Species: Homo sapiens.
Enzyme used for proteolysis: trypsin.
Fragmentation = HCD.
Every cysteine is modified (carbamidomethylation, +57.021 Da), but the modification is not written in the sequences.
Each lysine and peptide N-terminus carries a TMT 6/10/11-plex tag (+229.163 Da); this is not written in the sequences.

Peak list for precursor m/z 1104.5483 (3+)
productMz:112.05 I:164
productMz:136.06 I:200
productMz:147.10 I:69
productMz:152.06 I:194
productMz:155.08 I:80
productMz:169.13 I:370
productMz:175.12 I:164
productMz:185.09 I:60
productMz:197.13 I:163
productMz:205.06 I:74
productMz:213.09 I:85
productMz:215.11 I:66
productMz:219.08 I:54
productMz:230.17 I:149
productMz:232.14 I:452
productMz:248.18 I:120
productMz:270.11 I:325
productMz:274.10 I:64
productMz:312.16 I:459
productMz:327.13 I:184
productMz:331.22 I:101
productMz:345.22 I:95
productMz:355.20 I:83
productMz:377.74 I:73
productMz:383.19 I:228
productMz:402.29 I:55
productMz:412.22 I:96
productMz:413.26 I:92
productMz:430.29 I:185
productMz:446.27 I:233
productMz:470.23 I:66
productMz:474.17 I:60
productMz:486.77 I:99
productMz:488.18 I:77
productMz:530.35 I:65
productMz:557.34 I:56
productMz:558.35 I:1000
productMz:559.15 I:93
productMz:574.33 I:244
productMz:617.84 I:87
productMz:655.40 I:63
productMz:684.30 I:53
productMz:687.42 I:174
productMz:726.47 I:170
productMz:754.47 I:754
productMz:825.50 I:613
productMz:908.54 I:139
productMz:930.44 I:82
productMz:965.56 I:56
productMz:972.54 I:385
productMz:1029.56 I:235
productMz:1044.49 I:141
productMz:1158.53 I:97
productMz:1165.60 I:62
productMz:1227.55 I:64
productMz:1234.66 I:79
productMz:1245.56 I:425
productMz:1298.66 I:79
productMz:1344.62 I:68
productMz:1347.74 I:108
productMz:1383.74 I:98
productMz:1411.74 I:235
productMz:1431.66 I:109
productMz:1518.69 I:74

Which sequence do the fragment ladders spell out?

For the precursor at m/z 1104.5483 in charge state 3+, the neutral mass is 3310.623 Da.

y-ion ladder, read starting at the C-terminus, from H2O plus a proton (19.018):
y1 175.12: +156.10 = R
y2 232.14: +57.02 = G
y3 345.22: +113.08 = L/I
y4 446.27: +101.05 = T
y5 574.33: +128.06 = Q
y6 687.42: +113.09 = L/I
y7 930.44: +243.02 = Y(+79.97)
y8 1044.49: +114.05 = N
y9 1158.53: +114.04 = N
y10 1245.56: +87.03 = S
y11 1344.62: +99.06 = V
y12 1431.66: +87.04 = S
y13 1518.69: +87.03 = S
Subtracting the last y ion from MH+: 1792.94 = a gap (residues unknown)

Start at 1.007 (a proton) and follow the b series from the N-terminus:
b1 331.22: +330.21 = T with the terminal +229.16
b2 430.29: +99.07 = V
b3 558.35: +128.06 = Q
b4 655.40: +97.05 = P
b5 754.47: +99.07 = V
b6 825.50: +71.03 = A
b7 972.54: +147.04 = M(+15.99)
b8 1029.56: +57.02 = G
b 1298.66: +269.10 = a gap (residues unknown)
b 1411.74: +113.08 = L/I

Between the cleavages of b 1411.74 and y 1518.69, by the precursor mass: 382.21 = a gap (residues unknown)

These singly charged ions give only part of the sequence: TVQPVAM(ox)G<gap 269.10>L<gap 382.21>SSVSNNY(ph)LQTLGR. Leu and Ile weigh the same, so both are written L.

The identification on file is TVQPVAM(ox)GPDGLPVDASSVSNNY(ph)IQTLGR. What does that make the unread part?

The gap of 269.10 is PDG, calculated 269.101.
The gap of 382.21 is PVDA, calculated 382.185.
Total: 3310.611 Da calculated, 3310.623 Da from the precursor.

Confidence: very strong, 99%
Peaks accounted for:
- 558.35: b3+
- 754.47: b5+
- 825.50: b6+
- 312.16: int PVD
- 232.14: y2+
- 1245.56: y10+
- 972.54: b7+
- 169.13: int PV-CO
- 270.11: int GPD
- 574.33: y5+
- 1411.74: b12+
- 1029.56: b8+
- 446.27: y4+
- 383.19: int PDGL
- 430.29: b2+
- 327.13: int GPDG
- 687.42: y6+
- 726.47: a5+
- 175.12: y1+
- 197.13: int PV
- 230.17: intact tag
- 1044.49: y8+
- 908.54: b7-CH4SO+
- 1431.66: y12+
- 1347.74: b12-CH4SO+
- 331.22: b1+
- 1383.74: a12+
- 1158.53: y9+
- 345.22: y3+
- 559.15: int SNNY(ph)
- 213.09: int PD
- 930.44: y7+
- 155.08: int GP
- 1298.66: b11+
- 1234.66: b11-CH4SO+
- 1518.69: y13+
- 205.06: int M(ox)G
- 1344.62: y11+
- 215.11: y2-NH3+
- 470.23: int PVDAS
- 530.35: a3+
- 1227.55: y10-H2O+
- 274.10: int DAS
- 655.40: b4+
- 185.09: int PD-CO
- 965.56: b8-CH4SO+
- 402.29: a2+
- 219.08: int AM(ox)